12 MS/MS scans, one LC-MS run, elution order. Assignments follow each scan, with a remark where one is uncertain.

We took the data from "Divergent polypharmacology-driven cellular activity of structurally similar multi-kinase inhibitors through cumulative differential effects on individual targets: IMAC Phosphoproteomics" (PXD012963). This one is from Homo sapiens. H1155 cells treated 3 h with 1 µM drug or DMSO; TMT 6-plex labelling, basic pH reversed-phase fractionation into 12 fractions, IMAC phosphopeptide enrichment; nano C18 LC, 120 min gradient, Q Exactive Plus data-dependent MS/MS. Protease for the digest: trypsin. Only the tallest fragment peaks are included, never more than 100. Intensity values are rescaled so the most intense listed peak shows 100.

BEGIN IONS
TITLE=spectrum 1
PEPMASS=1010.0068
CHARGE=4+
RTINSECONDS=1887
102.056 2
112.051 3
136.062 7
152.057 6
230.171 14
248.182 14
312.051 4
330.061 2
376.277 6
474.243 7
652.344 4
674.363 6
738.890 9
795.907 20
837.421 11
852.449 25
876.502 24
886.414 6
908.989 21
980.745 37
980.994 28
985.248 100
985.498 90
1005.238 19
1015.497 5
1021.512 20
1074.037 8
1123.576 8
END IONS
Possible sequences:
  [+229.1629]-EDTQK[+229.1629]ASEENLLSSSSVPSADRDSS[+79.9663]PTTNSK[+229.1629] selected as M+2 (uncertain, 60%)
  [+229.1629]-EDTQK[+229.1629]ASEENLLSSSSVPSADRDS[+79.9663]SPTTNSK[+229.1629] selected as M+2 (outside chance, 15%)
  [+229.1629]-EDTQK[+229.1629]ASEENLLSSSSVPS[+79.9663]ADRDSSPTTNSK[+229.1629] selected as M+2 (outside chance, 10%)
The fragments leave the site open.
Ion assignments for the first candidate: 376.28 (y1) | 876.50 (y6) | 886.41 (y14 2+) | 474.24 (b2) | 674.36 (b8 2+) | 738.89 (b9 2+) | 795.91 (b10 2+) | 852.45 (b11 2+) | 908.99 (b12 2+) | 652.34 (y10-H3PO4 2+) | 837.42 (y14-H3PO4 2+) | 1123.58 (b17-H2O 2+) | 1005.24 (prec-NH3 4+) | 102.06 (E immonium) | 230.17 (whole tag)

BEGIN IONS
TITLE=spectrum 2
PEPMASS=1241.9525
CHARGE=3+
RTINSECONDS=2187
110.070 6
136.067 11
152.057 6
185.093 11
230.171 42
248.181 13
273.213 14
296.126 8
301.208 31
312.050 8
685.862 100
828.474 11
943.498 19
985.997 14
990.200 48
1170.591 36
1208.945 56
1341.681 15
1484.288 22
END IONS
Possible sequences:
  [+229.1629]-APTTVEDRVGDSTPVSEK[+229.1629]PVSAAVDANASES[+79.9663]P selected as M+2 (uncertain, 40%)
  [+229.1629]-APTTVEDRVGDSTPVSEK[+229.1629]PVSAAVDANAS[+79.9663]ESP selected as M+2 (outside chance, 15%)
The fragments leave the site open.
Ion assignments for the first candidate: 301.21 (b1) | 828.47 (b6) | 943.50 (b7) | 685.86 (b11 2+) | 986.00 (b17 2+) | 1484.29 (b25 2+) | 185.09 (y2-H3PO4) | 273.21 (a1) | 230.17 (whole tag)

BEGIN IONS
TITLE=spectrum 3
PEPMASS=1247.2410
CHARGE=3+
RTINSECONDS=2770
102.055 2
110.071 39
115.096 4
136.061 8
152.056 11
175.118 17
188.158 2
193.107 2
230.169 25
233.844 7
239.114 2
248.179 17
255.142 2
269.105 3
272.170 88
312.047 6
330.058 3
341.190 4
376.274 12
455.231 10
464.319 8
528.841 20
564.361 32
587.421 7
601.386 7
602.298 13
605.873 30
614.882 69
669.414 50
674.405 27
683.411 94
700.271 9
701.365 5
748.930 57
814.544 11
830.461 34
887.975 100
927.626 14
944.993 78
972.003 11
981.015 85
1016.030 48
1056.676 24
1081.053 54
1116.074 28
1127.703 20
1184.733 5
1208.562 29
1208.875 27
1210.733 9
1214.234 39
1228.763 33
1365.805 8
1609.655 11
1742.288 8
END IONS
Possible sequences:
  [+229.1629]-K[+229.1629]NIIEATHMYDNAAEAC[+58.0055]STTEEVFNS[+79.9663]PR selected as M+2 (probable, 90%)
Ion assignments: 175.12 (y1) | 272.17 (y2) | 700.27 (y5) | 587.42 (b1) | 814.54 (b3) | 927.63 (b4) | 464.32 (b4 2+) | 1056.68 (b5) | 528.84 (b5 2+) | 1127.70 (b6) | 564.36 (b6 2+) | 1228.76 (b7) | 614.88 (b7 2+) | 1365.81 (b8) | 683.41 (b8 2+) | 748.93 (b9 2+) | 830.46 (b10 2+) | 887.98 (b11 2+) | 944.99 (b12 2+) | 1016.03 (b14 2+) | 1116.07 (b16 2+) | 255.14 (y2-NH3) | 341.19 (y3-H3PO4) | 455.23 (y4-H3PO4) | 602.30 (y5-H3PO4) | 701.37 (y6-H3PO4) | 1609.66 (y14-H3PO4) | 1210.73 (b7-H2O) | 605.87 (b7-H2O 2+) | 674.41 (b8-H2O 2+) | 972.00 (b13-NH3 2+) | 269.11 (HM internal) | 102.06 (E immonium) | 110.07 (H immonium) | 230.17 (whole tag)

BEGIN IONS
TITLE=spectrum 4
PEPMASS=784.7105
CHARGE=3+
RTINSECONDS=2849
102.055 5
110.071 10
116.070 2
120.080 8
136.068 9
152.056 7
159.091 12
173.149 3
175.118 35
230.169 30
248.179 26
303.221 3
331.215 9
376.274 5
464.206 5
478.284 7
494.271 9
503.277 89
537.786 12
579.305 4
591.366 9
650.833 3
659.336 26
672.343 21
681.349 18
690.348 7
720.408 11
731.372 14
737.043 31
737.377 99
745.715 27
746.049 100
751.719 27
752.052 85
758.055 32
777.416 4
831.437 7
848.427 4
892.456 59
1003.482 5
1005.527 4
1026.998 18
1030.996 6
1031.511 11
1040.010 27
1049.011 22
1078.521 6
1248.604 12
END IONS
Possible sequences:
  [+229.1629]-TFLEGDWTS[+79.9663]PSK[+229.1629]SSDR selected as M+1 (probable, 90%)
  [+229.1629]-TFLEGDWTSPS[+79.9663]K[+229.1629]SSDR selected as M+1 (outside chance, 5%)
The fragments leave the site open.
Ion assignments for the first candidate: 175.12 (y1) | 464.21 (y4) | 503.28 (y7 2+) | 331.22 (b1) | 478.28 (b2) | 591.37 (b3) | 720.41 (b4) | 892.46 (b6) | 494.27 (y7-H2O 2+) | 537.79 (y8-H3PO4 2+) | 681.35 (y10-H3PO4 2+) | 1248.60 (b9-H3PO4) | 1040.01 (b15-H3PO4 2+) | 303.22 (a1) | 751.72 (prec-H3PO4 3+) | 831.44 (PSK[+229.1629]SSD internal) | 102.06 (E immonium) | 120.08 (F immonium) | 159.09 (W immonium) | 230.17 (whole tag) | 752.05 (prec-H3PO4 3+ iso1)

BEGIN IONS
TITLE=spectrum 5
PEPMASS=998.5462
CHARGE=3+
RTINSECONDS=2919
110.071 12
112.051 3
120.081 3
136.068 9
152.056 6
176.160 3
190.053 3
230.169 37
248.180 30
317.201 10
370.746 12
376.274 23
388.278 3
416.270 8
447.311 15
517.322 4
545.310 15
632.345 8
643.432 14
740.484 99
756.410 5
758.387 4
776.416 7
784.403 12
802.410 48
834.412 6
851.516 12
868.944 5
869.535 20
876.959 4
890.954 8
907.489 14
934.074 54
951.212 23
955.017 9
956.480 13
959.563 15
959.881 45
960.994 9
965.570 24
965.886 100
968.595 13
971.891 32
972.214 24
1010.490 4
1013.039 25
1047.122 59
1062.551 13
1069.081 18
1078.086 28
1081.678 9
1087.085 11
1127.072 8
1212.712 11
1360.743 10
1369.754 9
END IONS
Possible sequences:
  [+229.1629]-SVESTS[+79.9663]PEPSK[+229.1629]IMLVEPPVAK[+229.1629] selected as M+1 (probable, 90%)
  [+229.1629]-SVEST[+79.9663]SPEPSK[+229.1629]IMLVEPPVAK[+229.1629] selected as M+1 (outside chance, 5%)
The fragments leave the site open.
Ion assignments for the first candidate: 376.27 (y1) | 447.31 (y2) | 643.43 (y4) | 740.48 (y5) | 370.75 (y5 2+) | 869.54 (y6) | 968.60 (y7) | 1081.68 (y8) | 1212.71 (y9) | 934.07 (y13 2+) | 1047.12 (y15 2+) | 317.20 (b1) | 416.27 (b2) | 545.31 (b3) | 632.35 (b4) | 834.41 (b11 2+) | 890.95 (b12 2+) | 956.48 (b13 2+) | 1062.55 (b15 2+) | 1127.07 (b16 2+) | 851.52 (y6-H2O) | 802.41 (b6-H3PO4) | 907.49 (b13-H3PO4 2+) | 1078.09 (b16-H3PO4 2+) | 388.28 (a2) | 517.32 (a3) | 230.17 (whole tag)

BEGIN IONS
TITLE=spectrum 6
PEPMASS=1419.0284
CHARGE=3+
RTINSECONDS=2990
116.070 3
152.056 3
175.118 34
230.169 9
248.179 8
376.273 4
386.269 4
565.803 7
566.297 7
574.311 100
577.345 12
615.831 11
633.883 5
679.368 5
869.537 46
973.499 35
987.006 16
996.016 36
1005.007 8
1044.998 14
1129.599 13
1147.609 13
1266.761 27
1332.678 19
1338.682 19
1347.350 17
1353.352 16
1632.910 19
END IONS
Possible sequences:
  [+229.1629]-RVVLGDGVQLPPGDYSTT[+79.9663]PGGTLFSTT[+79.9663]PGGTRIIYDR selected as M+2 (outside chance, 35%)
  [+229.1629]-RVVLGDGVQLPPGDYS[+79.9663]TTPGGTLFSTT[+79.9663]PGGTRIIYDR selected as M+2 (outside chance, 15%)
  [+229.1629]-RVVLGDGVQLPPGDYSTT[+79.9663]PGGTLFS[+79.9663]TTPGGTRIIYDR selected as M+2 (outside chance, 10%)
  [+229.1629]-RVVLGDGVQLPPGDY[+79.9663]STTPGGTLFSTT[+79.9663]PGGTRIIYDR selected as M+2 (outside chance, 5%)
The fragments leave the site open.
Ion assignments for the first candidate: 175.12 (y1) | 566.30 (y4) | 679.37 (y5) | 1147.61 (y10) | 574.31 (y10 2+) | 1045.00 (y19 2+) | 386.27 (b1) | 869.54 (b6) | 577.35 (b9 2+) | 1266.76 (b10) | 633.88 (b10 2+) | 1632.91 (b14) | 1129.60 (y10-H2O) | 565.80 (y10-NH3 2+) | 615.83 (y11-H3PO4 2+) | 996.02 (y19-H3PO4 2+) | 230.17 (whole tag)

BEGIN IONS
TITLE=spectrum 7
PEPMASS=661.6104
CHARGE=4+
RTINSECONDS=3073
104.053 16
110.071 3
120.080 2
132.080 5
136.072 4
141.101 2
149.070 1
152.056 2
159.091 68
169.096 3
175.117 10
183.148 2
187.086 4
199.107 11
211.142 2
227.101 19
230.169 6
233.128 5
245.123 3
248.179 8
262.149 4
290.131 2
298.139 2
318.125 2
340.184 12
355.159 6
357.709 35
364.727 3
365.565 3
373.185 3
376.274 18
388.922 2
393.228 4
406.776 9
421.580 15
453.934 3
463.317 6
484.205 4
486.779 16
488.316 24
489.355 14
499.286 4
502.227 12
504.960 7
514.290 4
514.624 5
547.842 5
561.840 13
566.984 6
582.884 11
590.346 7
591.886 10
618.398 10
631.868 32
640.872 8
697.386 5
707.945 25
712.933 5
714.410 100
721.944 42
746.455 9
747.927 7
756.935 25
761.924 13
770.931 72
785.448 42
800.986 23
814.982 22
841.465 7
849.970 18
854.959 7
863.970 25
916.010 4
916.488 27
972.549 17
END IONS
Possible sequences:
  [+229.1629]-RK[+229.1629]S[+79.9663]LVGTPYWMAPELISR selected as M+1 (secure, 99%)
Ion assignments: 175.12 (y1) | 262.15 (y2) | 488.32 (y4) | 714.41 (y6) | 357.71 (y6 2+) | 785.45 (y7) | 393.23 (y7 2+) | 916.49 (y8) | 561.84 (b5 2+) | 590.35 (b6 2+) | 640.87 (b7 2+) | 770.93 (b9 2+) | 514.29 (b9 3+) | 863.97 (b10 2+) | 245.12 (y2-NH3) | 697.39 (y6-NH3) | 406.78 (b3-H3PO4 2+) | 463.32 (b4-H3PO4 2+) | 591.89 (b7-H3PO4 2+) | 631.87 (b7-H2O 2+) | 721.94 (b9-H3PO4 2+) | 761.92 (b9-H2O 2+) | 814.98 (b10-H3PO4 2+) | 854.96 (b10-H2O 2+) | 141.10 (AP-CO internal) | 169.10 (AP internal) | 199.11 (TP internal) | 227.10 (PE internal) | 290.13 (WM-CO internal) | 298.14 (APE internal) | 318.13 (WM internal) | 340.18 (PEL internal) | 104.05 (M immonium) | 136.07 (Y immonium) | 159.09 (W immonium) | 230.17 (whole tag) | 514.62 (b9 3+ iso1)

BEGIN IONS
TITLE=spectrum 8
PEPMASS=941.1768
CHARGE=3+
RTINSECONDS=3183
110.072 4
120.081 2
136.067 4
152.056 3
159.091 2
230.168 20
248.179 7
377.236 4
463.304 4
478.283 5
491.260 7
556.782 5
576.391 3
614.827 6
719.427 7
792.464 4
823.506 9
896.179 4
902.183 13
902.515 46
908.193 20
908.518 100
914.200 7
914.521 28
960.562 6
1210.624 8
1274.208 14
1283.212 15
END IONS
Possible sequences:
  [+229.1629]-FTIQLQLSQK[+229.1629]SS[+79.9663]ESELSK[+229.1629] selected as M+1 (uncertain, 40%)
  [+229.1629]-FTIQLQLSQK[+229.1629]S[+79.9663]SESELSK[+229.1629] selected as M+1 (outside chance, 35%)
  [+229.1629]-FTIQLQLS[+79.9663]QK[+229.1629]SSESELSK[+229.1629] selected as M+1 (outside chance, 10%)
The fragments leave the site open.
Ion assignments for the first candidate: 463.30 (y2) | 576.39 (y3) | 792.46 (y5) | 377.24 (b1) | 478.28 (b2) | 719.43 (b4) | 960.56 (b6) | 823.51 (b10 2+) | 908.19 (prec-H3PO4 3+) | 120.08 (F immonium) | 230.17 (whole tag)

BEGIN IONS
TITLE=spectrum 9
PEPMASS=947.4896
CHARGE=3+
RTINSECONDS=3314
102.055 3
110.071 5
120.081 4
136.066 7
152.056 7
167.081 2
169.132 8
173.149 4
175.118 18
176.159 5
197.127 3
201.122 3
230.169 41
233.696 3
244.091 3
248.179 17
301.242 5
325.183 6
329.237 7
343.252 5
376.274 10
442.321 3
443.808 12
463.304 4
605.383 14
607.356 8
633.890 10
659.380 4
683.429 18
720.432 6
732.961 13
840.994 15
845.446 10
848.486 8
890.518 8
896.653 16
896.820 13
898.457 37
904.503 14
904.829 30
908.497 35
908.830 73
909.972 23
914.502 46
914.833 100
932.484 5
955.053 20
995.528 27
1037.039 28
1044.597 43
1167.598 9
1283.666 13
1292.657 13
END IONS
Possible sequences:
  [+229.1629]-VLSK[+229.1629]PPEGVVSEVEMLS[+79.9663]SQER selected as M+2 (uncertain, 45%)
  [+229.1629]-VLSK[+229.1629]PPEGVVSEVEMLSS[+79.9663]QER selected as M+2 (outside chance, 35%)
  [+229.1629]-VLSK[+229.1629]PPEGVVSEVEMLS[+79.9663]SQ[+0.9840]ER selected as M+1 (outside chance, 15%)
Ion assignments for the first candidate: 175.12 (y1) | 329.24 (b1) | 442.32 (b2) | 443.81 (b4 2+) | 605.38 (b7 2+) | 633.89 (b8 2+) | 683.43 (b9 2+) | 732.96 (b10 2+) | 840.99 (b12 2+) | 955.05 (b14 2+) | 301.24 (a1) | 102.06 (E immonium) | 230.17 (whole tag)

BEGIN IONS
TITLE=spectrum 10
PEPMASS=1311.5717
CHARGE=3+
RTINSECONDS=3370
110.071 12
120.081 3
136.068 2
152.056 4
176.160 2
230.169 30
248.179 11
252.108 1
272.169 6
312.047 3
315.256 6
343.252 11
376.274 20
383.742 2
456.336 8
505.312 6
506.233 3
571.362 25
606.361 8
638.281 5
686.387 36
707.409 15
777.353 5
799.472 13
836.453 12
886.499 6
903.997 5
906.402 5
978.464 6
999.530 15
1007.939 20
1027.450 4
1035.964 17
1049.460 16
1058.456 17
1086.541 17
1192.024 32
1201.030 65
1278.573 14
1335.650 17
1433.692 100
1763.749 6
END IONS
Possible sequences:
  [+229.1629]-LLDDISNGYDDS[+79.9663]EDGGHTLGDPSYSYETTEK[+229.1629] selected as M+1 (probable, 95%)
  [+229.1629]-LLDDISNGYDDSEDGGHT[+79.9663]LGDPSYSYETTEK[+229.1629] selected as M+1 (outside chance, 5%)
The fragments leave the site open.
Ion assignments for the first candidate: 376.27 (y1) | 505.31 (y2) | 606.36 (y3) | 707.41 (y4) | 836.45 (y5) | 1086.54 (y7) | 1433.69 (y10) | 343.25 (b1) | 456.34 (b2) | 571.36 (b3) | 686.39 (b4) | 799.47 (b5) | 886.50 (b6) | 1335.65 (b10) | 1007.94 (b17-H3PO4 2+) | 1058.46 (b18-H3PO4 2+) | 1201.03 (b21-H3PO4 2+) | 315.26 (a1) | 1278.57 (prec-H3PO4 3+) | 252.11 (GGH internal) | 110.07 (H immonium) | 230.17 (whole tag)

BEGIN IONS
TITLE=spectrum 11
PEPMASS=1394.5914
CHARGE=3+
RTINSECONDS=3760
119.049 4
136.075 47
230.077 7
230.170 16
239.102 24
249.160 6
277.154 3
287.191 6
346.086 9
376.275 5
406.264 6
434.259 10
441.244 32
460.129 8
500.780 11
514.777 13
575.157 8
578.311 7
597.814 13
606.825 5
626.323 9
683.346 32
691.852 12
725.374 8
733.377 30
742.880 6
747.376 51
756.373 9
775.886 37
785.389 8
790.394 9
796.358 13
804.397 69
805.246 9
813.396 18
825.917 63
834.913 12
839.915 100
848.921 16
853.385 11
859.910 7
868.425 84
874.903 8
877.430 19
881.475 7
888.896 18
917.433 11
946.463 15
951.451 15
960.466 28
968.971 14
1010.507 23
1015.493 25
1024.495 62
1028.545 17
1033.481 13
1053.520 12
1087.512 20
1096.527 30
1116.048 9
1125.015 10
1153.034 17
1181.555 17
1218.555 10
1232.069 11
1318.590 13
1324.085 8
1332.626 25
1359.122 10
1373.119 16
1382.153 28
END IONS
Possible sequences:
  [+229.1629]-GFGSFRFPS[+79.9663]GNQGGAGPSQGSGGGTGGSVYTEDNDDDLYG selected as M+1 (probable, 90%)
Ion assignments: 239.10 (y2) | 287.19 (b1) | 434.26 (b2) | 578.31 (b4) | 725.37 (b5) | 881.48 (b6) | 441.24 (b6 2+) | 1028.55 (b7) | 514.78 (b7 2+) | 796.36 (b12 2+) | 853.39 (b14 2+) | 888.90 (b15 2+) | 597.81 (b9-H3PO4 2+) | 626.32 (b10-H3PO4 2+) | 683.35 (b11-H3PO4 2+) | 747.38 (b12-H3PO4 2+) | 775.89 (b13-H3PO4 2+) | 804.40 (b14-H3PO4 2+) | 839.92 (b15-H3PO4 2+) | 868.43 (b16-H3PO4 2+) | 960.47 (b18-H3PO4 2+) | 1024.50 (b19-H3PO4 2+) | 1096.53 (b21-H3PO4 2+) | 406.26 (a2) | 230.08 (DN internal) | 249.16 (LY-CO internal) | 277.15 (LY internal) | 346.09 (DDD internal) | 460.13 (DNDD internal) | 136.08 (Y immonium) | 230.17 (whole tag)

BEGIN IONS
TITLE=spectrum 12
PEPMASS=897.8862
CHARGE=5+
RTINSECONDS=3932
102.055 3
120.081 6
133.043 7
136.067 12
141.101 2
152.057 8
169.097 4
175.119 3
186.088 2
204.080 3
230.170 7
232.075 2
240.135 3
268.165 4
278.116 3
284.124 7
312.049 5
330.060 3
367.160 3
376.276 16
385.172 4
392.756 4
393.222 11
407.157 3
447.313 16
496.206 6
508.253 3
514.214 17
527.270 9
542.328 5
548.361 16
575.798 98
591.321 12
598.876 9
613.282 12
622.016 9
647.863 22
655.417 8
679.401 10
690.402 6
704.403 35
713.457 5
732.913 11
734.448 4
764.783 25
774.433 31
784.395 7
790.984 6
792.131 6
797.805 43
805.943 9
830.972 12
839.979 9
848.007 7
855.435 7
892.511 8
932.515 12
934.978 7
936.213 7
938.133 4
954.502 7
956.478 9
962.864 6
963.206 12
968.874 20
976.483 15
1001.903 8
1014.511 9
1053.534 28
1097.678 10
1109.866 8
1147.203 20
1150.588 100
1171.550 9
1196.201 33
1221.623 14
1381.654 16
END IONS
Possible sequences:
  [+229.1629]-K[+229.1629]QS[+79.9663]LGELIGTLNAAK[+229.1629]VPADTEVVC[+58.0055]APPTAYIDFAR selected as M+1 (probable, 90%)
Ion assignments: 175.12 (y1) | 393.22 (y3) | 508.25 (y4) | 784.40 (y6) | 855.44 (y7) | 956.48 (y8) | 1053.53 (y9) | 527.27 (y9 2+) | 1150.59 (y10) | 575.80 (y10 2+) | 1221.62 (y11) | 591.32 (b6 2+) | 647.86 (b7 2+) | 704.40 (b8 2+) | 732.91 (b9 2+) | 839.98 (b11 2+) | 932.52 (b13 2+) | 764.78 (b15 3+) | 1196.20 (b16 2+) | 797.81 (b16 3+) | 968.87 (b21 3+) | 1001.90 (b22 3+) | 392.76 (b3-H3PO4 2+) | 542.33 (b6-H3PO4 2+) | 598.88 (b7-H3PO4 2+) | 655.42 (b8-H3PO4 2+) | 734.45 (b10-H3PO4 2+) | 774.43 (b10-H2O 2+) | 790.98 (b11-H3PO4 2+) | 830.97 (b11-H2O 2+) | 848.01 (b12-H3PO4 2+) | 1097.68 (b15-H3PO4 2+) | 1147.20 (b16-H3PO4 2+) | 141.10 (PA-CO internal) | 169.10 (PA internal) | 186.09 (NA internal) | 268.17 (VPA internal) | 284.12 (PAD internal) | 385.17 (PADT internal) | 514.21 (PADTE internal) | 613.28 (PADTEV internal) | 102.06 (E immonium) | 120.08 (F immonium) | 230.17 (whole tag)